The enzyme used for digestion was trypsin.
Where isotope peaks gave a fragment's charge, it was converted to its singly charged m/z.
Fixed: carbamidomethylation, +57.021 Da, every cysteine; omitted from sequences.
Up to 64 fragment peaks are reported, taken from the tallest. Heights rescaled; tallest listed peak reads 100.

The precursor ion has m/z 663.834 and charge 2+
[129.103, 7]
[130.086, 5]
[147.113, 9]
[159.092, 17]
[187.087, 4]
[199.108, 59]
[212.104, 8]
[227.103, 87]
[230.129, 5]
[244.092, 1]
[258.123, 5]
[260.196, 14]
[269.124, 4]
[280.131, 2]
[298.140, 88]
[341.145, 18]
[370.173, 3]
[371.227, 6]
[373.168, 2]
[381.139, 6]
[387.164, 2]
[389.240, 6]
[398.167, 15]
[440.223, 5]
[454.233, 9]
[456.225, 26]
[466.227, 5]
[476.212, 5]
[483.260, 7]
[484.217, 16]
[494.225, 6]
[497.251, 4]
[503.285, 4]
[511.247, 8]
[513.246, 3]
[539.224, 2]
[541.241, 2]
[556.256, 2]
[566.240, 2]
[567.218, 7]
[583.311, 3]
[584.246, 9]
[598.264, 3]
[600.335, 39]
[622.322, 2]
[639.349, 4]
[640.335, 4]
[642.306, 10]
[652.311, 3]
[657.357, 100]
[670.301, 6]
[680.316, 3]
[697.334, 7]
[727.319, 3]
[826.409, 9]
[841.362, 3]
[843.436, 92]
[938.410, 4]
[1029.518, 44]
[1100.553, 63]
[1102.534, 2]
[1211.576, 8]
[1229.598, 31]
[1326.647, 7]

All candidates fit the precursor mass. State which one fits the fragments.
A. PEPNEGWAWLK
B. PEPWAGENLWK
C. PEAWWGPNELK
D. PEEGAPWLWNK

Answer C: PEAWWGPNELK. How many b and y ions match? 5 for A, 4 for B, 16 for C and 5 for D.

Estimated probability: 90%
Ion assignments: 147.113 is y1; 260.196 is y2; 389.240 is y3; 503.285 is y4; 600.335 is y5; 657.357 is y6; 843.436 is y7; 1029.518 is y8; 1100.553 is y9; 1229.598 is y10; 227.103 is b2; 298.140 is b3; 484.217 is b4; 670.301 is b5; 727.319 is b6; 938.410 is b8; 129.103 is y1-18; 130.086 is y1-17; 371.227 is y3-18; 583.311 is y5-17; 639.349 is y6-18; 640.335 is y6-17; 826.409 is y7-17; 1211.576 is y10-18; 280.131 is b3-18; 199.108 is a2; 456.225 is a4; 642.306 is a5; 1326.647 is precursor; 212.104 is internal-PN; 230.129 is internal-AW-28; 244.092 is internal-NE; 258.123 is internal-AW; 269.124 is internal-GPN; 341.145 is internal-PNE; 373.168 is internal-WW; 387.164 is internal-EAW; 398.167 is internal-GPNE; 454.233 is internal-PNEL; 159.092 is immonium W